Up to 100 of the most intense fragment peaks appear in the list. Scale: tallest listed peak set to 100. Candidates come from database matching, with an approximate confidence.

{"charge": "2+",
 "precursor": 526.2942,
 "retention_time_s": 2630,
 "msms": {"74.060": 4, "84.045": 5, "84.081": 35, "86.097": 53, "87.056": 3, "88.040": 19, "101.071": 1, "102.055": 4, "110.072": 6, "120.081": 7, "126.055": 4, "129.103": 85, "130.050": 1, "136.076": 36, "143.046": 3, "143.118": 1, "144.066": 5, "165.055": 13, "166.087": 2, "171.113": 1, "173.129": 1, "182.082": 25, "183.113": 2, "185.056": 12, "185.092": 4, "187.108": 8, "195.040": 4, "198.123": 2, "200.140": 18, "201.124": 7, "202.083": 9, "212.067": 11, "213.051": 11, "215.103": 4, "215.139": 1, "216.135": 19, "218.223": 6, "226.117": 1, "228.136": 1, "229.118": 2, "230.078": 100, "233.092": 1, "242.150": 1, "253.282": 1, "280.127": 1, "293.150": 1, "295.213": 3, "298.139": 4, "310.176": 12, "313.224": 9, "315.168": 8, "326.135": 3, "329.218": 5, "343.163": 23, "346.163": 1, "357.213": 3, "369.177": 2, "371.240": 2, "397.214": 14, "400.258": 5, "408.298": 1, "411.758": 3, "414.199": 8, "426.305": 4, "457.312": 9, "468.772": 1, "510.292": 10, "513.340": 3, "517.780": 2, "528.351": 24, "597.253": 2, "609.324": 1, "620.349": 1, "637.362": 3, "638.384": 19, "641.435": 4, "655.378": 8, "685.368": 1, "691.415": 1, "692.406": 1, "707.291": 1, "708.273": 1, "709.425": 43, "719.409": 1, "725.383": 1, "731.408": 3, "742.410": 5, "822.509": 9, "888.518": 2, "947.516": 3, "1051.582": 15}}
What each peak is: immonium K-17 at 84.081 | immonium L/I at 86.097 | immonium N at 87.056 | a1 at 88.040 | immonium Y at 136.076 | IS-28 internal at 173.129 | y1 at 182.082 | IS-18 internal at 183.113 | SK-18 internal at 198.123 | AK internal at 200.140 | IS internal at 201.124 | a2 at 202.083 | b2-18 at 212.067 | b2-17 at 213.051 | SK internal at 216.135 | NI internal at 228.136 | b2 at 230.078 | y2-17 at 293.150 | y2 at 310.176 | IAK internal at 313.224 | a3 at 315.168 | b3-17 at 326.135 | KIS internal at 329.218 | b3 at 343.163 | AKIS internal at 400.258 | y7^2 at 411.758 | b4 at 414.199 | IAKI internal at 426.305 | KISK internal at 457.312 | y4 at 510.292 | precursor-17^2 at 517.780 | b6-18 at 637.362 | y5 at 638.384 | b6 at 655.378 | y6-18 at 691.415 | y6 at 709.425 | b7-17 at 725.383 | b7 at 742.410 | y7 at 822.509 | precursor at 1051.582
Shortlist:
  DNIAKISKY (99%)
Molecular formula: C47H78N12O15 | Calculated monoisotopic mass: 1050.5710 Da | Mass error: +2.7 ppm | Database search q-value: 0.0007 | Neutral mass: 1050.574 Da

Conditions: The sample comes from Homo sapiens. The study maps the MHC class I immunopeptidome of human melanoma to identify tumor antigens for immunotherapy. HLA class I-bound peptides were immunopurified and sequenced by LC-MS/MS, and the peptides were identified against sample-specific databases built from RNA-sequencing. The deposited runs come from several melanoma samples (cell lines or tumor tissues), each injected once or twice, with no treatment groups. The workflow contained no protease digestion step. Instrument = orbitrap.